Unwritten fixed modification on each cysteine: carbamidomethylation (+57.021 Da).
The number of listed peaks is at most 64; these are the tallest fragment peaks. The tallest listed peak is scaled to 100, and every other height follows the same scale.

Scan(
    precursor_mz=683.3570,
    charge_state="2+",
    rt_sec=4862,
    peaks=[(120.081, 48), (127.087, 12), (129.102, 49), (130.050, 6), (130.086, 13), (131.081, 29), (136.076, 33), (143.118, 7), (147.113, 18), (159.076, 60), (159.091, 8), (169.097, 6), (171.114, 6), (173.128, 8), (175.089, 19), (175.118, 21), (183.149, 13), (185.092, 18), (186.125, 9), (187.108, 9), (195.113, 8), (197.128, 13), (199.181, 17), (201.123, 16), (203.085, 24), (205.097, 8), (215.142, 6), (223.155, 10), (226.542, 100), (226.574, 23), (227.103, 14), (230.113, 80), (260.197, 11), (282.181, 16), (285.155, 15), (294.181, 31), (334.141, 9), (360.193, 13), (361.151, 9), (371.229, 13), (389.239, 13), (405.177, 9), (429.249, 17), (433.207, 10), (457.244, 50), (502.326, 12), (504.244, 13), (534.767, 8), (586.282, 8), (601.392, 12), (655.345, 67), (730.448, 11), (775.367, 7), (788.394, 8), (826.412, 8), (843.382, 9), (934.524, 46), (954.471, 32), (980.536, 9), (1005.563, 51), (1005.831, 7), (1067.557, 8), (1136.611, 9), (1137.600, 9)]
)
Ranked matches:
#1 SAAMAGFEVIELK | 99%
Formula: C61H100N14O19S
Theoretical neutral mass: 1364.7010 Da
Error: -1.1 ppm
Share of listed intensity explained: 40%
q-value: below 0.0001
Protein match: Probable glycine dehydrogenase (decarboxylating) subunit 2 (gcvPB, H9UCE6)
Residues: 170-182
Species: Fervidobacterium pennivorans
Neutral mass: 1364.699 Da
Termini: one end was not made by the enzyme
Fragment annotation: y1 at 147.113, y2 at 260.197, y3 at 389.239, y4 at 502.326, y5 at 601.392, y8 at 934.524, y9 at 1005.563, y10 at 1136.611, b2 at 159.076, b3 at 230.113, b4 at 361.151, y1-H2O at 129.102, y1-NH3 at 130.086, y3-H2O at 371.229, a2 at 131.081, internal-GFE at 334.141, internal-AGFE at 405.177, internal-GFEV at 433.207, immonium F at 120.081

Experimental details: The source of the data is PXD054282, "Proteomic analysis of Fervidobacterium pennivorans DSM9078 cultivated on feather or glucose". Biological source: Fervidobacterium pennivorans DSM 9078. The digesting enzyme was trypsin. Data acquired on Orbitrap Exploris 480.